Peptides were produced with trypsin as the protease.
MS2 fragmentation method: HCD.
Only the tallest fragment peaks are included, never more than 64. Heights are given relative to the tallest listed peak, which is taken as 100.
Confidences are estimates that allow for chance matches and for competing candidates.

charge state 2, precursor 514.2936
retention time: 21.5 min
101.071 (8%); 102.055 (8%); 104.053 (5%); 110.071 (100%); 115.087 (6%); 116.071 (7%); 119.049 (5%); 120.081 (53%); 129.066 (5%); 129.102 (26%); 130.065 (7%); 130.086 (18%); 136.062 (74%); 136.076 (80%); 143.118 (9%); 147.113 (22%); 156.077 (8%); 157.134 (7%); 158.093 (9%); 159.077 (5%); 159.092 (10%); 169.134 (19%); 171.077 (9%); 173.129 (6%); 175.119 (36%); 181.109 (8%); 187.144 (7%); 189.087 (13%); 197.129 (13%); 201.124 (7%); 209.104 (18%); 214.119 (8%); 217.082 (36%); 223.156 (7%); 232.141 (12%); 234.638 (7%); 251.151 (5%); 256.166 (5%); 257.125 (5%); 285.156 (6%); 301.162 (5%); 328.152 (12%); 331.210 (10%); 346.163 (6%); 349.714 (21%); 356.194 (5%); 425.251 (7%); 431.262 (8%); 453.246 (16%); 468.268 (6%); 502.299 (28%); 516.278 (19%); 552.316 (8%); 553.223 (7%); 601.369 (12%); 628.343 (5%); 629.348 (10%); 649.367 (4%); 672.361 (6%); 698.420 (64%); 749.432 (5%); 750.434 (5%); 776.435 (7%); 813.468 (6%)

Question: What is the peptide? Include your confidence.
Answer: TDIPVAGGAVK
How sure: 99%

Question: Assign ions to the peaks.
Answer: y1-18 129.102, y1-17 130.086, y1 147.113, a2 189.087, b2 217.082, internal AGGA 257.125, internal VAGG 285.156, y8^2 349.714, y5 431.262, internal PVAGGA 453.246, y6 502.299, y7 601.369, y8 698.420

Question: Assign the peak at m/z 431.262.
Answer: Ion: y5. m/z: 431.262. Corresponds to the last 5 residues (GGAVK), charge 1+.

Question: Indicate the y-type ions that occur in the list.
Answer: y1, y5, y6, y7 and y8.

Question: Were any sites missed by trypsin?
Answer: No site was missed.

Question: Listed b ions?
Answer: b2.